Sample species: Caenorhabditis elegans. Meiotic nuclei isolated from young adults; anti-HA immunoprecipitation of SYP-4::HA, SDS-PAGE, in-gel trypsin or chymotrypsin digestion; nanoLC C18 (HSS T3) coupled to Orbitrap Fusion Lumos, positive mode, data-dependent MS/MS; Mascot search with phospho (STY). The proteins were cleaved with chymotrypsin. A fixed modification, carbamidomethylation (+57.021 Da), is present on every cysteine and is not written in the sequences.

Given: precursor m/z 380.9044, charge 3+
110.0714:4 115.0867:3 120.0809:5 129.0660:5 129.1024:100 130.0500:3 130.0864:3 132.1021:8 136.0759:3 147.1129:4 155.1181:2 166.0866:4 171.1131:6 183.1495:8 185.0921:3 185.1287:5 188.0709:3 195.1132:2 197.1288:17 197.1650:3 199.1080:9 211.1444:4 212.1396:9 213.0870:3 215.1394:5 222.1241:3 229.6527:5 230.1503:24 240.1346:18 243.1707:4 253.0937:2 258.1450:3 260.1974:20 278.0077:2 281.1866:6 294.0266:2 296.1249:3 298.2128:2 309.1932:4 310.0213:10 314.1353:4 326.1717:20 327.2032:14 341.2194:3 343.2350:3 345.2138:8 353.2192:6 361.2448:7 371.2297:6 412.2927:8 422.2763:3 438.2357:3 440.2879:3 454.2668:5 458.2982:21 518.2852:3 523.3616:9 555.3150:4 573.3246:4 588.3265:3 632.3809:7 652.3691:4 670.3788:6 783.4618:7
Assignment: KTKPLDPTKL
Confidence: high, 99%
Other contenders: nothing close
Mods: none
Calculated mass: 1139.6914 Da
Intensity explained: 37%
Bond coverage: 7 of 9
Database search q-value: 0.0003
Organism: Caenorhabditis elegans
Residues whose order the peaks leave open: K1-T2, P4-L5
Fragment annotation: 230.15 = b(2), 458.30 = y(4), 260.20 = y(2), 326.17 = int PLD, 327.20 = int TKP, 212.14 = b(2)-H2O, 132.10 = y(1), 361.24 = y(3), 783.46 = y(7), 171.11 = b(3)-NH3^2+, 229.65 = y(4)^2+, 454.27 = int KPLD, 243.17 = y(2)-NH3, 314.14 = int DPT, 652.37 = int PLDPTK, 309.19 = int TKP-H2O, 555.32 = y(5)-H2O, 573.32 = y(5), 341.22 = b(3)-NH3, 440.29 = y(4)-H2O, 296.12 = int DPT-H2O, 343.24 = y(3)-H2O